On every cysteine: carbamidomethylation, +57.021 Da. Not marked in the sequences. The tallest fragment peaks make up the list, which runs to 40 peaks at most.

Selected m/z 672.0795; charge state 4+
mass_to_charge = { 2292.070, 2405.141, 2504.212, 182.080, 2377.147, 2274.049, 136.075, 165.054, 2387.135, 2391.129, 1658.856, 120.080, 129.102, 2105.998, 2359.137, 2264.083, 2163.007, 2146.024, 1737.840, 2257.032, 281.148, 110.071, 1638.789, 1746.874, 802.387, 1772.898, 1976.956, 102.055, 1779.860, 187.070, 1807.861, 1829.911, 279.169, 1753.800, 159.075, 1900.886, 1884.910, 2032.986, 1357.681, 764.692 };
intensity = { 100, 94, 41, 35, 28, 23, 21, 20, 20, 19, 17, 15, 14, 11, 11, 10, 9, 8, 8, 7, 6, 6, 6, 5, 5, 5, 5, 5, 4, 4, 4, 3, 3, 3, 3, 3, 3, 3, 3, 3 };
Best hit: EEDREFESQAKRLKTEEGEIVY
Match probability: 90%
Precursor error: -1.5 ppm
Explained intensity: 73%
From protein: Heterogeneous nuclear ribonucleoprotein L-like (Hnrnpll, Q921F4)
Residues: 15-36
Assigned peaks: a1 = 102.06; imm F = 120.08; imm Y = 136.08; internal EG-CO = 159.08; y1 = 182.08; internal EG = 187.07; y2 = 281.15; b19^3+ = 764.69; b20^3+ = 802.39; b14 = 1746.87; b15-H2O = 1829.91; b16 = 1976.96; b17 = 2106.00; b18 = 2163.01; b19-H2O = 2274.05; b19 = 2292.07; a20 = 2377.15; b20-H2O = 2387.14; b20 = 2405.14; b21 = 2504.21

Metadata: Sample: Mus musculus. Protease treatment was omitted before the peptides were measured. Instrument | Q Exactive.